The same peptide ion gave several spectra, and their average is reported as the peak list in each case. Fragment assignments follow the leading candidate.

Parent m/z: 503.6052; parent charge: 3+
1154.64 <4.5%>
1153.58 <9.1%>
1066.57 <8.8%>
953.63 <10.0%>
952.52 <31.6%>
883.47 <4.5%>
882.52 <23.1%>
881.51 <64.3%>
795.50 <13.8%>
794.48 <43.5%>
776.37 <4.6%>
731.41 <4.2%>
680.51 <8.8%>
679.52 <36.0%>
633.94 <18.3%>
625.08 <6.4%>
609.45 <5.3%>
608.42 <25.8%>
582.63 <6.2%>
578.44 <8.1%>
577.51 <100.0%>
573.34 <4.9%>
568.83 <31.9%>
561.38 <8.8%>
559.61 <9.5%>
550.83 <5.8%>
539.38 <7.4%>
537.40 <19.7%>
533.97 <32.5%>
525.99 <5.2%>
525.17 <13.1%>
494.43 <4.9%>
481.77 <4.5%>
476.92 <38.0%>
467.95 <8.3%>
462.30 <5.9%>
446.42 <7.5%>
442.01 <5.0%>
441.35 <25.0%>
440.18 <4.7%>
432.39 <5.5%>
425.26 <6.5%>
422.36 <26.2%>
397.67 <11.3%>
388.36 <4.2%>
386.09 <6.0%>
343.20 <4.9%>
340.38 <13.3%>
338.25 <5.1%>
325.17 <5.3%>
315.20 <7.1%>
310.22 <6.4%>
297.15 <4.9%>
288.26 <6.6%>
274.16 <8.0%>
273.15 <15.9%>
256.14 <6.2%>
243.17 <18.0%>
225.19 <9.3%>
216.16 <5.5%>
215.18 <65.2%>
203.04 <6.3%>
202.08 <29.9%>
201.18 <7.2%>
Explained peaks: 422.36 -> y3 +KL[Label:13C(6)]R; 537.40 -> y4 +D; 608.42 -> y5 +A; 679.52 -> y6 +A; 340.38 -> y6²⁺; 794.48 -> y7 +D; 397.67 -> y7²⁺; 881.51 -> y8 +S; 441.35 -> y8²⁺; 952.52 -> y9 +A; 476.92 -> y9²⁺; 1066.57 -> y10 +N; 533.97 -> y10²⁺; 1153.58 -> y11 +S; 577.51 -> y11²⁺; 633.94 -> y12²⁺ +I; 243.17 -> b2 +EL; 432.39 -> y8-H2O²⁺; 467.95 -> y9-H2O²⁺; 225.19 -> b2-H2O; 338.25 -> b3-H2O; 425.26 -> b4-H2O; 539.38 -> b5-H2O; 215.18 -> a2; 609.45 -> y5 isotope; 680.51 -> y6 isotope; 795.50 -> y7 isotope; 882.52 -> y8 isotope; 953.63 -> y9 isotope; 1154.64 -> y11 isotope
Likeliest peptide: ELISNASDAADKL[Label:13C(6)]R
Assignment confidence: confident
Modified residues: a heavy SILAC label on L13 | Calculated mass: 1507.7938 Da | Share of listed intensity explained: 72% | Backbone bonds with an ion: 10 of 13 | Source protein: Chaperone protein HtpG (htpG, P0A6Z3) | Position in protein: 34-47 | Stretches of unproven order: E1-L2, K12-R14

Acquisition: Sampled organism(s): Escherichia coli. The fragments were produced by HCD. Fragments were measured at unit resolution, so match them within 0.5 m/z.